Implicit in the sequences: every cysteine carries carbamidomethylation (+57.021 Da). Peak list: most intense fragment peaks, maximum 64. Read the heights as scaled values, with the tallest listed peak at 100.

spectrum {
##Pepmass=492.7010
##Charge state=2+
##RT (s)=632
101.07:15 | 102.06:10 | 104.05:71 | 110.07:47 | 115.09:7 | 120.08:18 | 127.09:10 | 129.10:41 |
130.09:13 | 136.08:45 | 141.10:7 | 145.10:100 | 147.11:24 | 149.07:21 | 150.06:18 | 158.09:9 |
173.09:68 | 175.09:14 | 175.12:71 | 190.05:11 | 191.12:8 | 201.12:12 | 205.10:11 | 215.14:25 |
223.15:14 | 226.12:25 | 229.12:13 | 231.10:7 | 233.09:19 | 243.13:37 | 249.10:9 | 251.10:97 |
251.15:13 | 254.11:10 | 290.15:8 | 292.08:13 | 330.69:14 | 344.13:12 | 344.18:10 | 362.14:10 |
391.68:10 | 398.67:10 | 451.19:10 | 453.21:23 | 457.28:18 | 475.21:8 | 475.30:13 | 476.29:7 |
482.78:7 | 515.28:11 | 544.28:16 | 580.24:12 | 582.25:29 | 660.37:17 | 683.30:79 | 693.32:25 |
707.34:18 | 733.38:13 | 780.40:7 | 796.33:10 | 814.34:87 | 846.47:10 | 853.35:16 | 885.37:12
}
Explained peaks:
mz,ion
102.06,Imm-E
104.05,Imm-M
129.10,y1-H2O
130.09,y1-NH3
147.11,y1
292.08,b2
451.19,y4
580.24,y5
693.32,y6
853.35,y7
Peptide call: MCLECSGK (confidence 85%)
PTMs: only the fixed ones; Molecular formula: C37H65N11O14S3; Calculated mass: 983.3875 Da; Bonds covered: 5 of 7; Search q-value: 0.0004; Precursor neutral mass: 983.387 Da

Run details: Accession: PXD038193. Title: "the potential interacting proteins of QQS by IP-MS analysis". organism=Arabidopsis thaliana. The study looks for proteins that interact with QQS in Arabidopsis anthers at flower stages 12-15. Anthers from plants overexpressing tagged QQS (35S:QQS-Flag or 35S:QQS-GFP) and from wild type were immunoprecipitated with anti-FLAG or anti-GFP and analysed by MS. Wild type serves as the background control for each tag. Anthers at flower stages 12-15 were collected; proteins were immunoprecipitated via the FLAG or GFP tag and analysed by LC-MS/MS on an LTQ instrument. Enzyme: trypsin. The spectra come from LTQ, and fragmentation was by HCD.